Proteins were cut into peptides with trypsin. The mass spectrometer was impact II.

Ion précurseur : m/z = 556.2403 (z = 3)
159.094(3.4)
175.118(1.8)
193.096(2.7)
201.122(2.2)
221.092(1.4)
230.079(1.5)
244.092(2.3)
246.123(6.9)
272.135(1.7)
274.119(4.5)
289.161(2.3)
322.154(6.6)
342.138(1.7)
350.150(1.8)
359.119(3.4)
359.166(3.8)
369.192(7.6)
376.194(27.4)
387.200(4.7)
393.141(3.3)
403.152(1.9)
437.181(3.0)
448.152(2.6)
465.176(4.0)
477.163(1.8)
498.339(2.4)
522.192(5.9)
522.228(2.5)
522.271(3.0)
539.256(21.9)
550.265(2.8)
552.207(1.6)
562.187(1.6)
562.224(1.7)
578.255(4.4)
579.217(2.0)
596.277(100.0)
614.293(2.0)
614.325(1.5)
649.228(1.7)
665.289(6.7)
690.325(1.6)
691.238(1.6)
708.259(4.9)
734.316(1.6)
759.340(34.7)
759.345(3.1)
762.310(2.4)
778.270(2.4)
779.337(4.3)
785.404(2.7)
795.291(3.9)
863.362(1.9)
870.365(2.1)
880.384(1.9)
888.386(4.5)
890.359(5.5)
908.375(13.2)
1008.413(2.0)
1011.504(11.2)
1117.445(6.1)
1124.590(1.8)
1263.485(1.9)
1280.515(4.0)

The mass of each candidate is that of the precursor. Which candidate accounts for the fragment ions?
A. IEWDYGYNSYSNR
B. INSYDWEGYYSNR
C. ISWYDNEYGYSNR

Pick C, ISWYDNEYGYSNR. The counts of b and y ions that match are 4 for A, 8 for B and 15 for C.

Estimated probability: 0.99
Labelled peaks: [(159.094, "W immonium"), (175.118, "y1+"), (193.096, "YG-CO internal"), (201.122, "b2+"), (221.092, "YG internal"), (244.092, "NE internal"), (246.123, "SW-CO internal"), (272.135, "y2-NH3+"), (274.119, "SW internal"), (289.161, "y2+"), (322.154, "WY-CO internal"), (350.150, "WY internal"), (359.119, "DNE internal"), (359.166, "y3-NH3+"), (369.192, "b3-H2O+"), (376.194, "y3+"), (387.200, "b3+"), (393.141, "YDN internal"), (437.181, "SWY internal"), (465.176, "WYD internal"), (522.228, "y4-NH3+"), (522.271, "a4+"), (539.256, "y4+"), (550.265, "b4+"), (552.207, "SWYD internal"), (579.217, "WYDN internal"), (596.277, "y5+"), (665.289, "b5+"), (759.340, "y6+"), (762.310, "b6-NH3+"), (779.337, "b6+"), (870.365, "y7-H2O+"), (880.384, "a7+"), (888.386, "y7+"), (890.359, "b7-H2O+"), (908.375, "b7+"), (1117.445, "y9+"), (1263.485, "y10-NH3+"), (1280.515, "y10+")]